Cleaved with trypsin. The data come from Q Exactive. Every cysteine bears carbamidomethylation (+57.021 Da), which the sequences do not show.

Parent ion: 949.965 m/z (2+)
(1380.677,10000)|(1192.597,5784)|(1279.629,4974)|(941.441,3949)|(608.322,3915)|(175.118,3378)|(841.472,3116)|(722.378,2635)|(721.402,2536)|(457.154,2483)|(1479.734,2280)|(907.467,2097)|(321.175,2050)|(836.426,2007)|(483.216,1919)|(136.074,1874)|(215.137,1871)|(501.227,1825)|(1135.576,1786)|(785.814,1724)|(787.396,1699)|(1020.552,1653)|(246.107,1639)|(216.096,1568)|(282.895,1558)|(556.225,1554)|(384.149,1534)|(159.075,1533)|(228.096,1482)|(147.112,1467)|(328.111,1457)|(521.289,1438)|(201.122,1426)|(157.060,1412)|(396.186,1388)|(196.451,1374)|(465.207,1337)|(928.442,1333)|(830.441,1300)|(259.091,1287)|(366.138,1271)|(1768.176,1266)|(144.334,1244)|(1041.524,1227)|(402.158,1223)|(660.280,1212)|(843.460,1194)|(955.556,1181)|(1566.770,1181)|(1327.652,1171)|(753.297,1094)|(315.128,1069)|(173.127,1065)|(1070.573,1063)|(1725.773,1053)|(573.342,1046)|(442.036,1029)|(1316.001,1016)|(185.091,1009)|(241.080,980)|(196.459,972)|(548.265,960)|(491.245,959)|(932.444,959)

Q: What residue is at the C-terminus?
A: It is lysine (K).

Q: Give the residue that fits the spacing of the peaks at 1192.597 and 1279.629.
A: That is a gap of 87.032, so it matches serine (S) (residue mass 87.032).

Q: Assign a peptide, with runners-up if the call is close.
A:
  TGSSSVTSGDLADISSLSSK | secure

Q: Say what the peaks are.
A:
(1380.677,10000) y14+|(1192.597,5784) y12+|(1279.629,4974) y13+|(941.441,3949) prec-NH3++|(608.322,3915) y6+|(175.118,3378) ?|(841.472,3116) ?|(722.378,2635) ?|(721.402,2536) y7+|(457.154,2483) ?|(1479.734,2280) y15+|(907.467,2097) y9+|(321.175,2050) y3+|(836.426,2007) y8+|(483.216,1919) ?|(136.074,1874) ?|(215.137,1871) ?|(501.227,1825) b6-H2O+|(1135.576,1786) y11+|(785.814,1724) ?|(787.396,1699) ?|(1020.552,1653) y10+|(246.107,1639) b3+|(216.096,1568) ?|(282.895,1558) ?|(556.225,1554) ?|(384.149,1534) ?|(159.075,1533) b2+|(228.096,1482) b3-H2O+|(147.112,1467) y1+|(328.111,1457) ?|(521.289,1438) y5+|(201.122,1426) VT internal|(157.060,1412) ?|(396.186,1388) ?|(196.451,1374) ?|(465.207,1337) ?|(928.442,1333) ?|(830.441,1300) ?|(259.091,1287) ?|(366.138,1271) ?|(1768.176,1266) ?|(144.334,1244) ?|(1041.524,1227) ?|(402.158,1223) b5-H2O+|(660.280,1212) ?|(843.460,1194) ?|(955.556,1181) ?|(1566.770,1181) y16+|(1327.652,1171) ?|(753.297,1094) ?|(315.128,1069) b4-H2O+|(173.127,1065) VT-CO internal|(1070.573,1063) ?|(1725.773,1053) ?|(573.342,1046) ?|(442.036,1029) ?|(1316.001,1016) ?|(185.091,1009) ?|(241.080,980) ?|(196.459,972) ?|(548.265,960) ?|(491.245,959) ?|(932.444,959) ?

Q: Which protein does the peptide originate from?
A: TP53-binding protein 1 (TP53BP1, A0A671WCW3), residues 1083 to 1102.